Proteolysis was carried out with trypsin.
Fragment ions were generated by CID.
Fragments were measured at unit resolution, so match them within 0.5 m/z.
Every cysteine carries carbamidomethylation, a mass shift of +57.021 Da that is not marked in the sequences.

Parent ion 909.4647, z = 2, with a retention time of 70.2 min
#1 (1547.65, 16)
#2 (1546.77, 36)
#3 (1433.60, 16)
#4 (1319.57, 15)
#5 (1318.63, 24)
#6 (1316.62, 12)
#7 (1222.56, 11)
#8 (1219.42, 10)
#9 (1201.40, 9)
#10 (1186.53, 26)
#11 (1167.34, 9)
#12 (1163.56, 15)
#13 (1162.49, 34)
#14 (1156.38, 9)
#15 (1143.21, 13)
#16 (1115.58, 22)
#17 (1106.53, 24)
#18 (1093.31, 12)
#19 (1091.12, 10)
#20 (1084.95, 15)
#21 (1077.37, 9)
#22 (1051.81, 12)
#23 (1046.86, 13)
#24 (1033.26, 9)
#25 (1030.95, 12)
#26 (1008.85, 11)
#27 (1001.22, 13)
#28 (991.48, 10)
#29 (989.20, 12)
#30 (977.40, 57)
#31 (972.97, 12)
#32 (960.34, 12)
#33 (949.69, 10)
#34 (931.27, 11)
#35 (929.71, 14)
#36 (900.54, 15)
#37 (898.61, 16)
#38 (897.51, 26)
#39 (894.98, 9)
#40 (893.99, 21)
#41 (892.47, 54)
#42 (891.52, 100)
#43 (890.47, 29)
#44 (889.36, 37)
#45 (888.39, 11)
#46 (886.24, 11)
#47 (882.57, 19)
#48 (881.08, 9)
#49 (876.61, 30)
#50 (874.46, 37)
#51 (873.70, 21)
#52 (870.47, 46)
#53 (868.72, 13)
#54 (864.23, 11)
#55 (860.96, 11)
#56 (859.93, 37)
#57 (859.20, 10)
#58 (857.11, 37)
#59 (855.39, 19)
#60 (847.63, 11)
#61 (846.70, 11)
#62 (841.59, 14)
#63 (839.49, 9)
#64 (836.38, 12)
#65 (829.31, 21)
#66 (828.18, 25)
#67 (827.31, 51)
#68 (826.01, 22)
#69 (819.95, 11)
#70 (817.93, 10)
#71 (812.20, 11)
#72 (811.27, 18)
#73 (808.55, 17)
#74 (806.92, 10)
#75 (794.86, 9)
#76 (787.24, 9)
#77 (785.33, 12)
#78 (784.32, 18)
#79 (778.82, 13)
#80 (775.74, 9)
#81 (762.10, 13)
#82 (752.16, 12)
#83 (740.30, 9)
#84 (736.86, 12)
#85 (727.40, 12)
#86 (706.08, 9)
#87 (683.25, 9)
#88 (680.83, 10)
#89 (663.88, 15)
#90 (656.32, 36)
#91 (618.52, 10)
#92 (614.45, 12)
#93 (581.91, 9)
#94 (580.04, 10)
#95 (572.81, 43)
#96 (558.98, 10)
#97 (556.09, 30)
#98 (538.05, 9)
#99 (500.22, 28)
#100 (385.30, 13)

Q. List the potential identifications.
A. GFSVLQACEVAGVDIPR
Estimated probability: 99%

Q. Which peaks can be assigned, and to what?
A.
385.30	y3+
500.22	y4+
656.32	y6+
727.40	y7+
881.08	y16++
900.54	prec-H2O++
1115.58	y10+
1162.49	b11+
1163.56	b11+ isotope
1186.53	y11+
1318.63	b13+
1319.57	b13+ isotope
1433.60	b14+
1546.77	b15+
1547.65	b15+ isotope

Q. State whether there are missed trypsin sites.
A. No site was missed.

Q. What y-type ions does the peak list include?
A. y3, y4, y6, y7, y10, y11 and y16.

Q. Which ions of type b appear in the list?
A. b11, b13, b14 and b15.